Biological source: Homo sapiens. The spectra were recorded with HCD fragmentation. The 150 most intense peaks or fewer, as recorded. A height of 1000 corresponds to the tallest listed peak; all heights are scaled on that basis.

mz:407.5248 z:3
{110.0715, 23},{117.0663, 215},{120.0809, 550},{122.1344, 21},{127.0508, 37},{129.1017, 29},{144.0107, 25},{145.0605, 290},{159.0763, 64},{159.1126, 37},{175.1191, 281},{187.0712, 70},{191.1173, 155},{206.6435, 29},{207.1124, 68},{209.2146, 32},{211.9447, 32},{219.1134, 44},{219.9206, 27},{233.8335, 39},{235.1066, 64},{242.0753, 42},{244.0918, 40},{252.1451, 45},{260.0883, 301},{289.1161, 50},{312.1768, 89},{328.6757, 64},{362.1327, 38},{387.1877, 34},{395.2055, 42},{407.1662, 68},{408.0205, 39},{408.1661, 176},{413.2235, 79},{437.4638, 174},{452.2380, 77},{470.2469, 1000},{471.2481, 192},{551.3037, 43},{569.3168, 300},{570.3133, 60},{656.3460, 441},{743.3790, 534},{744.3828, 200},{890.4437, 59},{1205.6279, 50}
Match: SGDAFSSVGTHR (prob. 99%)
Calculated mass: 1219.5582 Da | Error: -4.6 ppm | Matched intensity: 84% | Cleavages seen: 10 of 11 | Taxon: Homo sapiens | Order not fixed by the main ion series: S1-G2
Fragment annotation: 470.2469 [y4], 120.0809 [imm(F)], 743.3790 [y7], 656.3460 [y6], 260.0883 [b3], 569.3168 [y5], 145.0605 [b2], 175.1191 [y1], 117.0663 [a2], 744.3828 [y7 iso1], 471.2481 [y4 iso1], 191.1173 [internal AF-CO], 312.1768 [y2], 413.2235 [y3], 452.2380 [y4-H2O], 187.0712 [internal DA], 207.1124 [y3 2+], 159.0763 [internal GT], 235.1066 [internal FS], 328.6757 [y6 2+], 890.4437 [y8], 219.1134 [internal AF], 551.3037 [y5-H2O], 395.2055 [internal VGTH], 242.0753 [b3-H2O], 244.0918 [internal GDA], 127.0508 [b2-H2O], 110.0715 [imm(H)]